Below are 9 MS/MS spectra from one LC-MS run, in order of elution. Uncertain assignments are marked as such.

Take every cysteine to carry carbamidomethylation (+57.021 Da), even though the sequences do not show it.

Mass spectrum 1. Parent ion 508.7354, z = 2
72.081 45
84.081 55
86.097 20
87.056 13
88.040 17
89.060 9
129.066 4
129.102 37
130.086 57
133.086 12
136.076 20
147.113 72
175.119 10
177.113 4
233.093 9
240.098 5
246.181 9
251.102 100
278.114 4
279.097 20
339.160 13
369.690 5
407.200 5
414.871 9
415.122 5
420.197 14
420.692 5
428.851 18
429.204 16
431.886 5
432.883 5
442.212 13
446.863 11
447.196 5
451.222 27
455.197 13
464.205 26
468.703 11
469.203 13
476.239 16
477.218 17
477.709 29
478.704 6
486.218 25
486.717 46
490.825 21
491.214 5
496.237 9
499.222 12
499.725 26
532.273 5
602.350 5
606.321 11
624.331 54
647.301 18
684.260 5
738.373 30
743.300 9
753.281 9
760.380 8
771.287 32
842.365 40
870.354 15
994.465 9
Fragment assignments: nothing assigned
Peptide: no peptide assigned

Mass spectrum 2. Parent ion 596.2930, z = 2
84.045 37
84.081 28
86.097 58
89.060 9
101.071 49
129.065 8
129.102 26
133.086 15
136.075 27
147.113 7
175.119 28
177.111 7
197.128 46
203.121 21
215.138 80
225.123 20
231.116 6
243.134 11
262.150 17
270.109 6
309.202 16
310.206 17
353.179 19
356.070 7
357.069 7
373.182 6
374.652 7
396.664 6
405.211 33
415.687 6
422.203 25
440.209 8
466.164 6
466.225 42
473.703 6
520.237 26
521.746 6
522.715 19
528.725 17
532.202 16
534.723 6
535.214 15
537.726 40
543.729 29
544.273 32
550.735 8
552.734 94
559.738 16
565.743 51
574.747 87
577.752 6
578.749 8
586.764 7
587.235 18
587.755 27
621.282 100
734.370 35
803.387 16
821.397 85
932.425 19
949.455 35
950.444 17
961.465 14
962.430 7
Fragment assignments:
175.119	y1 +R
262.150	y2 +S
405.211	y3 +E[+14.0157]
520.237	y4 +D
621.282	y5 +T
734.370	y6 +I
821.397	y7 +S
949.455	y8 +Q
243.134	b2 +EI
803.387	y7-H2O
932.425	y8-NH3
466.225	y8-H2O²⁺
225.123	b2-H2O
353.179	b3-H2O
440.209	b4-H2O
215.138	a2
84.045	immonium E-H2O
86.097	immonium L/I
101.071	immonium Q
Peptide: EIQSITDE[+14.0157]SR
Assignment confidence: 0.85
Elemental formula: C48H82N14O21; Error: -5.4 ppm; Cleavages seen: 8 of 9; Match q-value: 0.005

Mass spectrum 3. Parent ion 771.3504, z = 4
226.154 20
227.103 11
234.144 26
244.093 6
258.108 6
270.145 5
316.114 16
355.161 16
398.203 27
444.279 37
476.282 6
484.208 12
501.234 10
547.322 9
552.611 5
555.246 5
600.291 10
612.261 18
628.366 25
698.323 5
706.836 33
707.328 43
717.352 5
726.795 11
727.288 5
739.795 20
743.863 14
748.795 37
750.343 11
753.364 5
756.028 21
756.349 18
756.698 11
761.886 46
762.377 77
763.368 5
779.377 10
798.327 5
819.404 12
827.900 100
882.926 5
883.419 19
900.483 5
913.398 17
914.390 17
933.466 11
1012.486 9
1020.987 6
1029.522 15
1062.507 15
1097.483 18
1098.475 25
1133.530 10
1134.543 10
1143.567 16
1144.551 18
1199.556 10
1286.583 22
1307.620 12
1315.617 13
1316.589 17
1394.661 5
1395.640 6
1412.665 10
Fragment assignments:
476.282	y4
547.322	y5 +A
933.466	y8 +EEQ
1062.507	y9 +E
1199.556	y10 +H
600.291	y10²⁺
1286.583	y11 +S
743.863	y13²⁺ +TV
779.377	y14²⁺ +A
827.900	y15²⁺ +P
1133.530	y20²⁺
756.028	y20³⁺
316.114	b3 +GEE
913.398	b9
819.404	y15-NH3²⁺
882.926	y16-H2O²⁺
883.419	y16-NH3²⁺
727.288	b7-H2O
798.327	b8-H2O
270.145	int(PAT)
355.161	int(PEQ)
398.203	int(QPAT)
612.261	int(PEQEQ)
Peptide: GEEVDQSAPEQEQPATVSHEEEQASTIR picked at isotope +1
Assignment confidence: 0.80
Other candidates: GEEVDQSAPEQ[+0.9840]EQPATVSHEEEQASTIR, probability 0.05

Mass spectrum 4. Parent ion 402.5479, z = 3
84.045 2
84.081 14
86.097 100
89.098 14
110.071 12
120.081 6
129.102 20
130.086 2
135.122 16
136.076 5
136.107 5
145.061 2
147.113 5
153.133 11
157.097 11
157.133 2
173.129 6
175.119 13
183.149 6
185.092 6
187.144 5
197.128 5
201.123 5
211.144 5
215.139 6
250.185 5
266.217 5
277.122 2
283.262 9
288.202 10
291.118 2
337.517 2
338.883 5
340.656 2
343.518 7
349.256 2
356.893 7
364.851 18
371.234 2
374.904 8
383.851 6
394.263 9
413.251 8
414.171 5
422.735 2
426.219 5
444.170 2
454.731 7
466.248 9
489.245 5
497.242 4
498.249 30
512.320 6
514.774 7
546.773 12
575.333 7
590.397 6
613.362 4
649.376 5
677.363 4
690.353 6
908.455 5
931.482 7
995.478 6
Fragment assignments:
153.133	y1 +K[+6.0201]
266.217	y2 +L
413.251	y3 +M[+15.9949]
512.320	y4 +V
649.376	y5 +H
426.219	y7²⁺ +SD
908.455	y8 +G
454.731	y8²⁺
995.478	y9 +S
498.249	y9²⁺
546.773	y10²⁺ +P
364.851	y10³⁺
211.144	b2 +LP
135.122	y1-H2O
136.107	y1-NH3
422.735	y8-CH4SO²⁺
466.248	y9-CH4SO²⁺
489.245	y9-H2O²⁺
514.774	y10-CH4SO²⁺
183.149	a2
145.061	int(SG)
157.097	int(PS-CO)
185.092	int(PS)
444.170	int(PSGSD)
86.097	immonium L/I
110.071	immonium H
Peptide: LPSGSDHVM[+15.9949]LK[+6.0201]
Assignment confidence: 0.99
Elemental formula: C45[13C]6H86N14O17S; Error: +0.1 ppm; Cleavages seen: 9 of 10; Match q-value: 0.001

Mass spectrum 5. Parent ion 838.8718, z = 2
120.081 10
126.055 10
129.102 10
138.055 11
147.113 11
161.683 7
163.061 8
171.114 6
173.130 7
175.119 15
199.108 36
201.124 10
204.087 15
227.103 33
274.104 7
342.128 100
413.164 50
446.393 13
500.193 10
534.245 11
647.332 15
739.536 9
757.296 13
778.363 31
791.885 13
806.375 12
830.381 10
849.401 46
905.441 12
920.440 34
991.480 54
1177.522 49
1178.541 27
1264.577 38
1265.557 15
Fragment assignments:
175.119	y1 +R
534.245	y4 +NNM
647.332	y5 +L
778.363	y6 +M
849.401	y7 +A
920.440	y8 +A
991.480	y9 +A
1177.522	y11 +GE
1264.577	y12 +S
227.103	b2 +[+26.0157]-AE
342.128	b3 +D
413.164	b4 +A
500.193	b5 +S
757.296	b8 +GEA
199.108	a2
274.104	int(DAS)
Peptide: [+26.0157]-AEDASGEAAAMLNNMR
Assignment confidence: 0.90
Error: -0.2 ppm; Cleavages seen: 11 of 15; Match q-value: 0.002

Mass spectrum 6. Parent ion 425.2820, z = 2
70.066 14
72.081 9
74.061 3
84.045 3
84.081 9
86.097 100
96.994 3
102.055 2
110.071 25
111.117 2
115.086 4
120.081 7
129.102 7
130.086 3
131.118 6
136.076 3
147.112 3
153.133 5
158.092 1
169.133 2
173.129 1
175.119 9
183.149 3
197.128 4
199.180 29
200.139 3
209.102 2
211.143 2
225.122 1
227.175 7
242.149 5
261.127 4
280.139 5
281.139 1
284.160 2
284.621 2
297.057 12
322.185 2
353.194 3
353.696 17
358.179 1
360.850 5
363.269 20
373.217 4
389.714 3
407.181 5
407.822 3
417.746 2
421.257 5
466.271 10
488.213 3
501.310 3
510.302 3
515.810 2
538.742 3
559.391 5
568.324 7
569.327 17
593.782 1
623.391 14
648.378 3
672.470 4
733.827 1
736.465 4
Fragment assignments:
153.133	y1 +K[+6.0201]
363.269	y3 +PL
510.302	y4 +M[+15.9949]
623.391	y5 +L
736.465	y6 +L
227.175	b2 +LL
559.391	y5-CH4SO
672.470	y6-CH4SO
199.180	a2
183.149	int(PL-CO)
211.143	int(PL)
261.127	int(LM[+15.9949])
358.179	int(LM[+15.9949]P)
70.066	immonium P
86.097	immonium L/I
Peptide: LLLM[+15.9949]PLK[+6.0201]
Assignment confidence: 0.65

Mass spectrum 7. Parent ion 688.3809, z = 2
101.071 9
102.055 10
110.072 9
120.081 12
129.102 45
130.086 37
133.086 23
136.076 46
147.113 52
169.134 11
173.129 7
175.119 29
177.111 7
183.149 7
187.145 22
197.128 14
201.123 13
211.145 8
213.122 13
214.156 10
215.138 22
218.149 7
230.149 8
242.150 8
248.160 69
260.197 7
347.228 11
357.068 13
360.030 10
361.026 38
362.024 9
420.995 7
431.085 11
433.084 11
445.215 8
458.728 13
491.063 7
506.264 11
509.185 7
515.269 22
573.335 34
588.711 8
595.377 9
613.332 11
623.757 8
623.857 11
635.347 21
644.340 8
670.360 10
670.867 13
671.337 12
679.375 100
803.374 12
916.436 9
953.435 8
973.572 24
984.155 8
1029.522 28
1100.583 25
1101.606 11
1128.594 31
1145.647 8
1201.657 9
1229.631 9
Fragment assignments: nothing assigned
Peptide: unassigned

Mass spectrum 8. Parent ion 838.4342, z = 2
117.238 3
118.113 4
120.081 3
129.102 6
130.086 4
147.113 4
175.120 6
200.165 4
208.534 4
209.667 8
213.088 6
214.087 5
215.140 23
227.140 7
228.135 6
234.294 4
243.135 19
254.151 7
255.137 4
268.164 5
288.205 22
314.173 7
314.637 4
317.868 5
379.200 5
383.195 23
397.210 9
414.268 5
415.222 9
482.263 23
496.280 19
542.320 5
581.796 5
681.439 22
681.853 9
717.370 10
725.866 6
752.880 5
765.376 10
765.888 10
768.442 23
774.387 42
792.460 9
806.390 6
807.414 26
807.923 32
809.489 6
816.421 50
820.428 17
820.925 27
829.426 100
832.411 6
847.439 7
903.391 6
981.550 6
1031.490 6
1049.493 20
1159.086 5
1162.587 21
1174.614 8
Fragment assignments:
147.113	y1 +K
414.268	y4 +LGP
681.439	y7 +PGL
809.489	y8 +Q
1049.493	y10 +SD[+37.9469]
1162.587	y11 +L
581.796	y11²⁺
681.853	y13²⁺ +TV
717.370	y14²⁺ +A
243.135	b2 +EL
314.173	b3 +A
415.222	b4 +T
129.102	y1-H2O
130.086	y1-NH3
227.140	y2-NH3
792.460	y8-NH3
1031.490	y10-H2O
397.210	b4-H2O
496.280	b5-H2O
215.140	a2
829.426	p-H2O²⁺
268.164	int(PGL)
Peptide: ELATVLSDQPGLLGPK, carrying a calcium ion in place of two protons (+37.947 Da) at an undetermined site
Assignment confidence: 0.90

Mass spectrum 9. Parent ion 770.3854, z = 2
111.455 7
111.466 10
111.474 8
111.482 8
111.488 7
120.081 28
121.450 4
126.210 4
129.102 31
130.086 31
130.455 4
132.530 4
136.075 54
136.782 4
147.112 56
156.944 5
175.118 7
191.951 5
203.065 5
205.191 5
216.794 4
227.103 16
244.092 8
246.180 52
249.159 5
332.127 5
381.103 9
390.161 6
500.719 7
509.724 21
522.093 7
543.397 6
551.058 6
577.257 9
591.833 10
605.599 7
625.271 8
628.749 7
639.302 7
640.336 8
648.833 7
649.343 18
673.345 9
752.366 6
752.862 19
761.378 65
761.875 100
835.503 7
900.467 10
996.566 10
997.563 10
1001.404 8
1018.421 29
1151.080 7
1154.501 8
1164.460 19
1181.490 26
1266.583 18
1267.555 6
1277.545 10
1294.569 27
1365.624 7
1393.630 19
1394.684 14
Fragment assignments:
147.112	y1 +K
246.180	y2 +V
673.345	y5 +E[+21.9819]YI
996.566	y8 +PIL
648.833	y12²⁺
244.092	b2 +QD
1018.421	b10
1181.490	b11 +Y
1294.569	b12 +I
1393.630	b13 +V
129.102	y1-H2O
130.086	y1-NH3
640.336	y12-NH3²⁺
1394.684	y13-NH3
1001.404	b10-NH3
1164.460	b11-NH3
1277.545	b12-NH3
1266.583	a12
761.378	p-H2O²⁺
761.875	p-NH3²⁺
136.075	immonium Y
997.563	y8 M+1
Peptide: QDDGGAPILEYIVK and a sodium ion in place of a proton (+21.982 Da), position not fixed by the fragments
Assignment confidence: 0.35

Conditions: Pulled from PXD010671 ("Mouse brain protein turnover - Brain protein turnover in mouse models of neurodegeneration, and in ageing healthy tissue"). Source species: Mus musculus. The study combines metabolic labelling of live mice with heavy lysine (K6) and proteomic profiling to measure protein turnover and abundance in brain and spinal cord. Mouse models of neurodegeneration (TgCRND8, App NL-F knockin, SOD1-G93A) at presymptomatic and symptomatic ages are compared with age-matched wild-type mice, and ageing wild-type mice are also compared. Mice fed 13C6-lysine diet for 6-8 days; tissue fractionated, proteins detergent-extracted, SDS-PAGE, 16 gel slices in-gel trypsin digested; nanoLC C18 120 min gradient, Q Exactive Plus DDA HCD; SILAM turnover and label-free quantification in MaxQuant. Sample details: medium: heavy lysine (13C6-lysine) diet. Protein cleavage by trypsin. The data were collected using HCD fragmentation.